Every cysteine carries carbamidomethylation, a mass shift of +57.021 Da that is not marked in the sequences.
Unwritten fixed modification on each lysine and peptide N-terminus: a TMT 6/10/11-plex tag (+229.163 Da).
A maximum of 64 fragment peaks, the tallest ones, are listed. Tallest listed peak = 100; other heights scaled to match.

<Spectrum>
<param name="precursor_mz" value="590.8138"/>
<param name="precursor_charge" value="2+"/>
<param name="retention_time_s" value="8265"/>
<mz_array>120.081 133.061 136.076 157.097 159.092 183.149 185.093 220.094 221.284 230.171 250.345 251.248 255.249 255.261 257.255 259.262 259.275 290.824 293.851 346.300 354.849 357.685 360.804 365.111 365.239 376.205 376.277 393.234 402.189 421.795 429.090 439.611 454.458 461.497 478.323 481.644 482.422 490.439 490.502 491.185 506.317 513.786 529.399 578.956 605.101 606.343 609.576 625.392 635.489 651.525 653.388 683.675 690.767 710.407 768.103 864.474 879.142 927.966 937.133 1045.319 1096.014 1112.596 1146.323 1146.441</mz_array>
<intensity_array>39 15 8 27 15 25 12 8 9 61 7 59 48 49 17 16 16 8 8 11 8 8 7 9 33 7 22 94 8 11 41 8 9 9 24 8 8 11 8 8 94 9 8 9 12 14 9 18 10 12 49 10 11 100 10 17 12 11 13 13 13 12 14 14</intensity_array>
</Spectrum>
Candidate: YLFGPGPSN [0.99]
Calculated mass: 1179.6127 Da
Precursor mass error: +0.3 ppm
Matched intensity: 43%
Protein match: Alanine--glyoxylate aminotransferase (A0A3Q2FHK7)
Residues whose order the peaks leave open: P5-G6
Ions assigned: 120.081 (immonium F), 133.061 (y1), 136.076 (immonium Y), 220.094 (y2), 230.171 (cleaved tag), 365.239 (a1), 393.234 (b1), 478.323 (a2), 506.317 (b2), 625.392 (a3), 653.388 (b3), 710.407 (b4), 864.474 (b6)

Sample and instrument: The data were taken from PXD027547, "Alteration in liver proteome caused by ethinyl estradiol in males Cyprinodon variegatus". Species sampled: Cyprinodon variegatus. Conditions of this sample: run type: fraction series; material: liver; sex: male; TMT mix: 5 ethinyl estradiol 100 ng/L pools and 5 solvent control (DMSO) pools; time: 7 days exposure. The sample was digested using trypsin. The spectra were recorded on LTQ Orbitrap Elite.